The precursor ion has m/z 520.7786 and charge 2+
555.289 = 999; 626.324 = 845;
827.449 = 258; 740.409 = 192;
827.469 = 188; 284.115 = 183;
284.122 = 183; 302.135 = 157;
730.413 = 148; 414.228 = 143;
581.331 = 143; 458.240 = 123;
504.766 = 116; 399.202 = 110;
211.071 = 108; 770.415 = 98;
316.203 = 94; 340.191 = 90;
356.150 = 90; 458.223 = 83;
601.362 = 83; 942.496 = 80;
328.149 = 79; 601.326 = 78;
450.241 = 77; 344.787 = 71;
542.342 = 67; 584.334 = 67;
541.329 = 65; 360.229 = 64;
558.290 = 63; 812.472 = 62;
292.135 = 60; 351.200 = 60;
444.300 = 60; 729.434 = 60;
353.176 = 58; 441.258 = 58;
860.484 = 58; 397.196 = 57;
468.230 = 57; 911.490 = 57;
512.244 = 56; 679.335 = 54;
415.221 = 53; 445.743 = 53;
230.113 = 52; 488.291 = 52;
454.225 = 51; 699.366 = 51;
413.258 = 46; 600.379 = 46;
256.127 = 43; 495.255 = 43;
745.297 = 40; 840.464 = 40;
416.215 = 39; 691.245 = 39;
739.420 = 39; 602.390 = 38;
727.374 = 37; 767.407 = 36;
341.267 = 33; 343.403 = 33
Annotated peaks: 284.122 b3-H2O | 302.135 b3 | 415.221 b4 | 458.240 y4 | 555.289 y5 | 626.324 y6 | 739.420 y7 | 840.464 y8 | 911.490 y9
Suggested sequence: EATLAPPGER
Certainty: very likely, 90%
Close rivals: none close
Modified residues: none
Calculated mass: 1039.5298 Da
Explained intensity: 37%
Cleavages seen: 6 of 9
Measured neutral mass: 1039.543 Da

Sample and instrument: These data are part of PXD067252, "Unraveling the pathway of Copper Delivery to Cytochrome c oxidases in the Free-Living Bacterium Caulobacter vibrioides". The sample under study is from Caulobacter vibrioides NA1000. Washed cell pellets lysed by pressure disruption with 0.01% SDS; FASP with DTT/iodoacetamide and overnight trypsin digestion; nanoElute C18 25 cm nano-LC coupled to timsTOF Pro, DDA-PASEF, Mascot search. The sample: strain: NA1000; material: whole cells. Proteins were subjected to digestion with trypsin. Spectra from timsTOF Pro.